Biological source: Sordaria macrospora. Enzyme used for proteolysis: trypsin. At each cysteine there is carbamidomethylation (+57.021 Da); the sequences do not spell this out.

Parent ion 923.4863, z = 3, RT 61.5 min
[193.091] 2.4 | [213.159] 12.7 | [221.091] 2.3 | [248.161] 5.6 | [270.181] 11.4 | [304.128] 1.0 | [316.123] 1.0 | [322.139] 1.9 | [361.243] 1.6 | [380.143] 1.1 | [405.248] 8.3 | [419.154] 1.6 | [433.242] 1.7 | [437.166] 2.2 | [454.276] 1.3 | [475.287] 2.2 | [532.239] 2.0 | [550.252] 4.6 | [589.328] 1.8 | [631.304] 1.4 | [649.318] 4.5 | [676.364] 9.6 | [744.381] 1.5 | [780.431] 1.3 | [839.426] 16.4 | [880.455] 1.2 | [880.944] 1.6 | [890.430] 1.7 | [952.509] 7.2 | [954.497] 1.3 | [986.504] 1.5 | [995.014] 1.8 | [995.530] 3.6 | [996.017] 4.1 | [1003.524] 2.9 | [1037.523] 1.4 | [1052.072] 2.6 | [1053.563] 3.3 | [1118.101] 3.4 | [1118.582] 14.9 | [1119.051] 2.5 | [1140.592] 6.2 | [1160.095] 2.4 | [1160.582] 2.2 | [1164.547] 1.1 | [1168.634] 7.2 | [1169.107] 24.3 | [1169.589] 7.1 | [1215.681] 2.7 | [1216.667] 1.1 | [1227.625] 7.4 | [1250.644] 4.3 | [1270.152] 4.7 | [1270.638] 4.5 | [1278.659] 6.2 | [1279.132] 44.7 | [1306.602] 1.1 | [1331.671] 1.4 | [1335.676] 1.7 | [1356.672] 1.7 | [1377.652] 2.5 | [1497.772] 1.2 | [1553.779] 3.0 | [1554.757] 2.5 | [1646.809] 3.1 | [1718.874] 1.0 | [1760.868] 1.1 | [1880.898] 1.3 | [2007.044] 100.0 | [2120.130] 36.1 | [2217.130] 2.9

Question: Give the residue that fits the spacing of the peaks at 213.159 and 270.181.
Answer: With a residue mass of 57.021, glycine (G) matches the gap of 57.022.

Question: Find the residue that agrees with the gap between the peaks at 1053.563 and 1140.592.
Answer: A difference of 87.029 is observed; it matches serine (S), residue mass 87.032.

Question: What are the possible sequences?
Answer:
1) VIGYTDLPSRLPTQSSTLYSNNITK: confident

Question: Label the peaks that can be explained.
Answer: 248.161 (y2); 361.243 (y3); 475.287 (y4); 589.328 (y5); 676.364 (y6); 839.426 (y7); 952.509 (y8); 1053.563 (y9); 1140.592 (y10); 1227.625 (y11); 1553.779 (y14); 2007.044 (y18); 2120.130 (y19); 1118.101 (y20++); 1278.659 (y23++); 213.159 (b2); 270.181 (b3); 433.242 (b4); 649.318 (b6); 1215.681 (b11); 995.014 (y18-H2O++); 995.530 (y18-NH3++); 1052.072 (y19-NH3++); 2217.130 (y20-H2O); 1160.095 (y21-NH3++); 1270.152 (y23-NH3++); 631.304 (b6-H2O); 744.381 (b7-H2O); 405.248 (a4); 221.091 (GY internal); 304.128 (GYT-H2O internal); 316.123 (SNN internal); 322.139 (GYT internal); 380.143 (YTD internal); 437.166 (GYTD internal); 454.276 (LPSR internal)

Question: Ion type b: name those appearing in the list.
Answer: b2, b3, b4, b6 and b11.

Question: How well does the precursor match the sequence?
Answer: -0.8 ppm, based on a calculated m/z of 923.4870.

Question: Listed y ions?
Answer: y2, y3, y4, y5, y6, y7, y8, y9, y10, y11, y14, y18, y19, y20 and y23.

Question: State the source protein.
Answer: NAD(P) transhydrogenase, mitochondrial (SMACR_03203, A0A8S9A1A7), residues 194 to 218.